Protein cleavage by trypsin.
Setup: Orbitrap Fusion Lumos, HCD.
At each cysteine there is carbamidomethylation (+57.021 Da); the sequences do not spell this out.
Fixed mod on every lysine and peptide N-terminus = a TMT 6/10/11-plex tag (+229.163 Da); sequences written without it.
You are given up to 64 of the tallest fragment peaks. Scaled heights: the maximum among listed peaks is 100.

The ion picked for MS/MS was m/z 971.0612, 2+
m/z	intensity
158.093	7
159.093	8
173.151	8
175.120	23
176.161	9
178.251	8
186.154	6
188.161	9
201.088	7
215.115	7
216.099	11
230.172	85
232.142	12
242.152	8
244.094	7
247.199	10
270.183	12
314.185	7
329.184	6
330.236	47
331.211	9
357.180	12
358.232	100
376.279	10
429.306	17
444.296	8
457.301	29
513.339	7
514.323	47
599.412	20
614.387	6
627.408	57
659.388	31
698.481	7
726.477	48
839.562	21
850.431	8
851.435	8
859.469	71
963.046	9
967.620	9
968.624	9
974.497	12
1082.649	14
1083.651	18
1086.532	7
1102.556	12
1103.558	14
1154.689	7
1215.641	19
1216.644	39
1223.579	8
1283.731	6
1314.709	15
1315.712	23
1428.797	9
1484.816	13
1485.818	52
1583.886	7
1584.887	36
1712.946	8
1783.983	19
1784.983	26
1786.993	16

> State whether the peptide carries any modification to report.
Modifications to report: none.

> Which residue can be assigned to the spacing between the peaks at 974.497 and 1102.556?
Taking the difference yields 128.059, in agreement with glutamine (Q), residue mass 128.059.

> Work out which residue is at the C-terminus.
Arginine (R).

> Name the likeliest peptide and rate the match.
QVGLVLQDAESQIVGR
Conf.: 0.99

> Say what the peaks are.
358.232 b_1
230.172 tag ion
859.469 y_8
627.408 b_4
726.477 b_5
330.236 a_1
514.323 b_3
659.388 y_6
457.301 b_2
1315.712 y_12 M+1
175.120 y_1
839.562 b_6
599.412 a_4
1215.641 y_11
1083.651 b_8 M+1
429.306 a_2
1314.709 y_12
1082.649 b_8
1103.558 y_10 M+1
1484.816 y_14
1102.556 y_10
357.180 internal LQD
232.142 y_2
974.497 y_9
270.183 internal VGL
216.099 internal SQ
968.624 b_7 M+1
331.211 y_3
967.620 b_7
242.152 internal LQ
444.296 y_4
1583.886 y_15
215.115 y_2-NH3
158.093 y_1-NH3
201.088 internal AE
698.481 a_5
244.094 internal QD
314.185 y_3-NH3
329.184 internal SQI

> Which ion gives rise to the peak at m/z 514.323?
The ion observed at m/z 514.323 is b_3. It represents the first 3 residues (QVG), charge 1+.

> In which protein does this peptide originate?
ABC transporter related (Dhaf_3888, B8FSB6), residues 86 to 101.

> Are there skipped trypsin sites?
Zero missed sites.